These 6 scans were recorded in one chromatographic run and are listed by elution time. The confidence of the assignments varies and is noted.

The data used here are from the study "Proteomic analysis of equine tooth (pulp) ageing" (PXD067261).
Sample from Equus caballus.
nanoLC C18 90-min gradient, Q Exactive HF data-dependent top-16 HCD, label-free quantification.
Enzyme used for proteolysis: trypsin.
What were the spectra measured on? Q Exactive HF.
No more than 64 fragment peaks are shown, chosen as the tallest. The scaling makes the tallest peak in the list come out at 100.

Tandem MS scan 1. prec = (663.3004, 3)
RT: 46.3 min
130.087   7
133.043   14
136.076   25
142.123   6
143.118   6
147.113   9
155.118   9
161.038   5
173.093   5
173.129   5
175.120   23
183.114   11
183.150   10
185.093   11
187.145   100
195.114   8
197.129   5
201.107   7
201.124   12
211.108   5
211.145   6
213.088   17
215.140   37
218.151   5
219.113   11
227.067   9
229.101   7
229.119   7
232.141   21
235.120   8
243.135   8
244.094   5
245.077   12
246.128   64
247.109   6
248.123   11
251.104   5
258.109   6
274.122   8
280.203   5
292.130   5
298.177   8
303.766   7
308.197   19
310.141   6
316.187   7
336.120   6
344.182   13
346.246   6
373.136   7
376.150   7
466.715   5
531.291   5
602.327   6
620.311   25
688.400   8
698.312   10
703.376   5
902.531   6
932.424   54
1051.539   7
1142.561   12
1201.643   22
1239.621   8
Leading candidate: GAEDYPDPPIPHSFSSDR picked at isotope +1, 0.90
Formula: C87H123N23O31
Intensity explained: 26%
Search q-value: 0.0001
Peaks accounted for:
175.120 y1
698.312 y6
932.424 y8
466.715 y8²⁺
1142.561 y10
1239.621 y11
620.311 y11²⁺
258.109 b3
373.136 b4
308.197 internal PPI
310.141 internal PDP
376.150 internal DYP
136.076 immonium Y

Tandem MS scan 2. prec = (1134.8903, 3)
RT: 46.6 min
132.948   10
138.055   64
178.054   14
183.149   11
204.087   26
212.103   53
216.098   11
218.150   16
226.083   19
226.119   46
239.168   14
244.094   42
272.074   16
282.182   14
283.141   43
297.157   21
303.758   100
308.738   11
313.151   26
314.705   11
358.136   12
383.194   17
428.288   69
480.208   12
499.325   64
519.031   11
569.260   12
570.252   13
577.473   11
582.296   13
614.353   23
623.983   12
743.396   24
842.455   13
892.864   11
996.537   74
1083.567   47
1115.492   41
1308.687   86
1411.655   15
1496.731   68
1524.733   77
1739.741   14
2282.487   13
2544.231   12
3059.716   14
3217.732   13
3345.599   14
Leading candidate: NENEETLERPAQIPNAGETPQSPGVEDAPIAK picked at isotope +1, 0.80; alternatively NENEETLERPAQIPN[Deamidated]AGETPQSPGVEDAPIAK, 0.10
Peaks accounted for for the first candidate:
218.150 y2
428.288 y4
499.325 y5
614.353 y6
743.396 y7
996.537 y10
1083.567 y11
1308.687 y13
244.094 b2
358.136 b3
1115.492 b9
1411.655 b12
1524.733 b13
226.083 b2-H2O
216.098 a2
1496.731 a13
212.103 internal PN
226.119 internal PQ
282.182 internal API
283.141 internal PNA
297.157 internal PAQ
313.151 internal PQS
383.194 internal PGVE
569.260 internal PGVEDA
570.252 internal PNAGET

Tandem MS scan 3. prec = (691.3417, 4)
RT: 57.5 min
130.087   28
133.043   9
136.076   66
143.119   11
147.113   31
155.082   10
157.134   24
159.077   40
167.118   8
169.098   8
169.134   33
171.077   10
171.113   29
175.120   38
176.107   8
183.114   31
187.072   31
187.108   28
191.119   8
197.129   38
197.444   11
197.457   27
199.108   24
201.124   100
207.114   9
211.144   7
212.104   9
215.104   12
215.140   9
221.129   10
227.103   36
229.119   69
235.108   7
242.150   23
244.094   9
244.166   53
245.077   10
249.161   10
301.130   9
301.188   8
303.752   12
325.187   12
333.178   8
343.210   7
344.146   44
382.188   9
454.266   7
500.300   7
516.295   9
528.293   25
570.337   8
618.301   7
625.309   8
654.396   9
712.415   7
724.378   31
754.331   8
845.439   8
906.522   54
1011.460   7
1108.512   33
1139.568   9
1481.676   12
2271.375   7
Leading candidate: LDLDVPVQHYVPEFPEKEYEGEK picked at isotope +2, 0.65; alternatively LDLDVPVQ[Deamidated]HYVPEFPEKEYEGEK picked at isotope +1, 0.20; alternatively something else, 0.15
Peaks accounted for for the first candidate:
147.113 y1
333.178 y3
754.331 y6
1011.460 y8
1108.512 y9
1481.676 y12
229.119 b2
130.087 y1-NH3
201.124 a2
325.187 internal PVQ
344.146 internal DLD
625.309 internal PVQHY
724.378 internal PVQHYV
136.076 immonium Y

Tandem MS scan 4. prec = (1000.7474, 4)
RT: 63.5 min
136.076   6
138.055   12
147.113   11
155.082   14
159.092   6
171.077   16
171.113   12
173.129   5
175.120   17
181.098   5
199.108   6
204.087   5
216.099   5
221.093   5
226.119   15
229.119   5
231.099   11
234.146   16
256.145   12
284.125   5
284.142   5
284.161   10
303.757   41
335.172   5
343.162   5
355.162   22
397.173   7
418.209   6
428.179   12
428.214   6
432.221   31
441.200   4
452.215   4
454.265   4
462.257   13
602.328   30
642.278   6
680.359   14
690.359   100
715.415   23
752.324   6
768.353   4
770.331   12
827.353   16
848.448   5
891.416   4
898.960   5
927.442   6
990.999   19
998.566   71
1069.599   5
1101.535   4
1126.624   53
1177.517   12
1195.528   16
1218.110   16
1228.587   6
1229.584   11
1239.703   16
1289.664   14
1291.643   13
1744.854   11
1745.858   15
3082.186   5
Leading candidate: TEAPTPASATPQEPWPGPTTPSPTSRPPWAVDPAFAER picked at isotope +2, 0.60; alternatively something else, 0.40
Peaks accounted for:
175.120 y1
690.359 y6
898.960 y16²⁺
990.999 y18²⁺
231.099 b2
927.442 b10
284.125 b3-H2O
159.092 immonium W

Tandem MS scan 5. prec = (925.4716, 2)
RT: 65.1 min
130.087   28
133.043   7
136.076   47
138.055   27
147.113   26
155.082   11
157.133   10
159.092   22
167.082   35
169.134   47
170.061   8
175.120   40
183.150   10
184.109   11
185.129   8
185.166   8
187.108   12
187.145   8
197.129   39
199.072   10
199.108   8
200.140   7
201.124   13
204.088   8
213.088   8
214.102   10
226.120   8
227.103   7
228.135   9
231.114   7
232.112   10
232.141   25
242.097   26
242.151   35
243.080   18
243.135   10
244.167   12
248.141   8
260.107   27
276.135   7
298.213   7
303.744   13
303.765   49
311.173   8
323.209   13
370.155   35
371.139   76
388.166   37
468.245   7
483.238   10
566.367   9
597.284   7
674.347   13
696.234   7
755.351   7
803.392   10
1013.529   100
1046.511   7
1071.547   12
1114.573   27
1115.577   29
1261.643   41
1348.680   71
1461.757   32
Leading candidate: QMQLSFTPLEQELER picked at isotope +1, 0.99
Formula: C80H129N21O27S
Intensity explained: 52%
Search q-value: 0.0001
Peaks accounted for:
175.120 y1
674.347 y5
803.392 y6
1013.529 y8
1114.573 y9
1261.643 y10
1348.680 y11
1461.757 y12
260.107 b2
388.166 b3
242.097 b2-H2O
243.080 b2-NH3
370.155 b3-H2O
371.139 b3-NH3
483.238 b4-H2O
232.112 a2
199.108 internal TP
201.124 internal LS
242.151 internal QL
243.135 internal LE
468.245 internal PLEQ
1115.577 y9 isotope

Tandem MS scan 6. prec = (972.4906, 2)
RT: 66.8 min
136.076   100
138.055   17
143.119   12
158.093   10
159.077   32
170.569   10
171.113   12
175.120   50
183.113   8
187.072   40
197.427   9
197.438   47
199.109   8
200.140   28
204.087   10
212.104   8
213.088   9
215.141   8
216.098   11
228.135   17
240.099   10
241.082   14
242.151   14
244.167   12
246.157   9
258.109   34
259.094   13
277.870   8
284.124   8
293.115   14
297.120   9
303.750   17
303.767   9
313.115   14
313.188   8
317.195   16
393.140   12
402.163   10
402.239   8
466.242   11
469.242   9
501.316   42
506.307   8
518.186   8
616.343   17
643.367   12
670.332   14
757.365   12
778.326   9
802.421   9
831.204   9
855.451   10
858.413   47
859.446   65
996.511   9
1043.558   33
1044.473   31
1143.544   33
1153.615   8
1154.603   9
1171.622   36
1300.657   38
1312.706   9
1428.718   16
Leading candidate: DAASGLQEQALGWDALAAR picked at isotope +1, 0.99
Formula: C83H131N25O29
Intensity explained: 45%
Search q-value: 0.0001
Peaks accounted for:
175.120 y1
246.157 y2
317.195 y3
501.316 y5
616.343 y6
802.421 y7
859.446 y8
1043.558 y10
1171.622 y11
1300.657 y12
1428.718 y13
187.072 b2
258.109 b3
402.163 b5
158.093 y1-NH3
1153.615 y11-H2O
1154.603 y11-NH3
240.099 b3-H2O
159.077 a2
143.119 internal GL-CO
171.113 internal GL
216.098 internal ASG
242.151 internal LQ
313.188 internal QAL